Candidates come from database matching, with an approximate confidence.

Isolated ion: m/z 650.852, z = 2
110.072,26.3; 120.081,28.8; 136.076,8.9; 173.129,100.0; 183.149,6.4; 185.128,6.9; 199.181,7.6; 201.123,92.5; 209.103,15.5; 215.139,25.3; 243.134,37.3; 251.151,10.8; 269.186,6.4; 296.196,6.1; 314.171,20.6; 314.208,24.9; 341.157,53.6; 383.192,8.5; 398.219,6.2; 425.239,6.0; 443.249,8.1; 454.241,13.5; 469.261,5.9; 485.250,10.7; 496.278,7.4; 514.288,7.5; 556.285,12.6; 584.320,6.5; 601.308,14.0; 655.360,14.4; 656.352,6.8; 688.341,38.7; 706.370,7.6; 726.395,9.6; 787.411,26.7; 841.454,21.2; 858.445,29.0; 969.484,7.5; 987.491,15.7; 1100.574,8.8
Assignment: SLLEAVSFLHAN (prob. 99%)
Modifications: none
Calculated mass: 1299.6823 Da
Intensity explained: 83%
Bonds covered: 8 of 11
Protein: Phosphorylase b kinase gamma catalytic chain, liver/testis isoform (PHKG2, P15735)
Position in protein: 136-147
Stretches of unproven order: S1-L2, H10-N12
Ions assigned: [(110.072, "H immonium"), (120.081, "F immonium"), (173.129, "a2"), (201.123, "b2"), (209.103, "int. HA"), (215.139, "int. LE-CO"), (243.134, "int. LE"), (251.151, "int. LH"), (296.196, "b3-H2O"), (314.171, "int. LEA"), (314.208, "b3"), (341.157, "y3"), (398.219, "int. FLH"), (425.239, "b4-H2O"), (443.249, "b4"), (454.241, "y4"), (485.250, "int. SFLH"), (496.278, "b5-H2O"), (514.288, "b5"), (601.308, "y5"), (688.341, "y6"), (787.411, "y7"), (858.445, "y8"), (969.484, "y9-H2O"), (987.491, "y9"), (1100.574, "y10")]

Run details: The specimen is from Homo sapiens. Recorded for this sample: material: formalin-fixed paraffin-embedded tumor tissue; clinical group: diffuse large B-cell lymphoma; mixed: patient tumor and super-SILAC cell line standard; extract: tryptic peptides, strong anion exchange fractionation. Fragmentation by HCD.